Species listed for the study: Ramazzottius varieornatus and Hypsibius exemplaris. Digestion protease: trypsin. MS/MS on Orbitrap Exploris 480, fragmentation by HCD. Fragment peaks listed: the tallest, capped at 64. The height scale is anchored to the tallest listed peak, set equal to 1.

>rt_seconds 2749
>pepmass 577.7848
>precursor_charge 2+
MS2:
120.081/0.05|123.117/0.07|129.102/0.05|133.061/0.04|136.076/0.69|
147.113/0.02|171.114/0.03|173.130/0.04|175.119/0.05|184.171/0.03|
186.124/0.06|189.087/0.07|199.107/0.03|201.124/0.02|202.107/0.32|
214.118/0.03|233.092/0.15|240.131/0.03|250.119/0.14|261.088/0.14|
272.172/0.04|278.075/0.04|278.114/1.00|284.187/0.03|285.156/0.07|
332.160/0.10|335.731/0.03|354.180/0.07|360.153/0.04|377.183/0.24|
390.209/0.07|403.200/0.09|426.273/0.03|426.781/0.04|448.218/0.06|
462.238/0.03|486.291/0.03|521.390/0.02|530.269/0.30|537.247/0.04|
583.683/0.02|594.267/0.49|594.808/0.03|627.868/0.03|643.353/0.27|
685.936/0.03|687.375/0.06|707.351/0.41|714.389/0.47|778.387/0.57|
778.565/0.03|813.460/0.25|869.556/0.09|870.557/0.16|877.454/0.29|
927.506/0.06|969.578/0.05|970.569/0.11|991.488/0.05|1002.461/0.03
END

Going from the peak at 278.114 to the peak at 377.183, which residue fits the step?
Measured gap 99.069 versus residue mass 99.068: a match to valine (V).

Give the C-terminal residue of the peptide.
R, that is, arginine.

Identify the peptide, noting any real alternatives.
YNVALGM[+15.9949]GASR
Conf.: 99%

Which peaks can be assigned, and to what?
136.076 immonium Y | 171.114 int(VA) | 175.119 y1 | 186.124 int(NV-CO) | 214.118 int(NV) | 250.119 a2 | 261.088 b2-NH3 | 278.114 b2 | 285.156 int(NVA) | 354.180 y7++ | 360.153 b3-NH3 | 377.183 b3 | 390.209 y4 | 448.218 b4 | 530.269 y6-CH4SO | 537.247 y5 | 594.267 y6 | 643.353 y7-CH4SO | 707.351 y7 | 714.389 y8-CH4SO | 778.387 y8 | 813.460 y9-CH4SO | 877.454 y9 | 927.506 y10-CH4SO | 991.488 y10

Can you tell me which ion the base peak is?
m/z 278.114 is assigned as b2, that is, the first 2 residues (YN), charge 1+.

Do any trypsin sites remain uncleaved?
None were missed.

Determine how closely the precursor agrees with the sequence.
Against the calculated m/z of 577.7848, the error is 0.0 ppm.

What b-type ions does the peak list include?
b2, b3 and b4.